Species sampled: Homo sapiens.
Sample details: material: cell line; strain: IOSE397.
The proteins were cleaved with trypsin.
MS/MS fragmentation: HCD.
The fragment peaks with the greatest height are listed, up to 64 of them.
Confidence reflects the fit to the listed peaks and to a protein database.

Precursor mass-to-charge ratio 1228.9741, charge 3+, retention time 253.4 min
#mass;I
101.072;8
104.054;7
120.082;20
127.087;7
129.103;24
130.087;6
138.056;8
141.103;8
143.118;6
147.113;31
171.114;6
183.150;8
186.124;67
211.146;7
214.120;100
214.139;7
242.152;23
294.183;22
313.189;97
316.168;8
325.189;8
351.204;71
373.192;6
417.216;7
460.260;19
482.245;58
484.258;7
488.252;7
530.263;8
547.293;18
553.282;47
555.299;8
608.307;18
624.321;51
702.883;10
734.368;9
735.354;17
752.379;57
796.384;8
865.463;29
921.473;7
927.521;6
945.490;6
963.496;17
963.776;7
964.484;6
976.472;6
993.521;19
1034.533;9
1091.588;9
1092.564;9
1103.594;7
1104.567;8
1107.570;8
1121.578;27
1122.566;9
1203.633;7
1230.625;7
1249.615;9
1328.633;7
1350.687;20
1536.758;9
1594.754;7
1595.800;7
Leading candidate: NVVFSPYGVASVLAMLQLTTGGETQQQIQAAMGFK (prob. 99%)
Modifications: none
Theoretical neutral mass: 3683.8691 Da
Mass error: +8.5 ppm
Share of listed intensity explained: 80%
Backbone bonds with an ion: 18 of 34
Protein: Plasminogen activator inhibitor 1 (SERPINE1, P05121)
Order taken from the database: N1-V2, P6-V9, V12-G21, G22-E23, T24-Q26
Ion assignments:
101.072 → imm(Q)
104.054 → imm(M)
120.082 → imm(F)
129.103 → y1-H2O
130.087 → y1-NH3
143.118 → int. VA-CO
147.113 → y1
171.114 → int. VA
186.124 → a2
214.120 → b2
242.152 → int. LQ
294.183 → y2
313.189 → b3
316.168 → int. LAM
351.204 → y3
373.192 → int. MLQ
417.216 → int. PYGV
460.260 → b4
482.245 → y4
488.252 → int. PYGVA
530.263 → b5-NH3
547.293 → b5
553.282 → y5
624.321 → y6
735.354 → y7-NH3
752.379 → y7
865.463 → y8
945.490 → b9-H2O
963.496 → b9
993.521 → y9
1034.533 → b10
1104.567 → y10-NH3
1121.578 → b11
1350.687 → y12
1536.758 → y14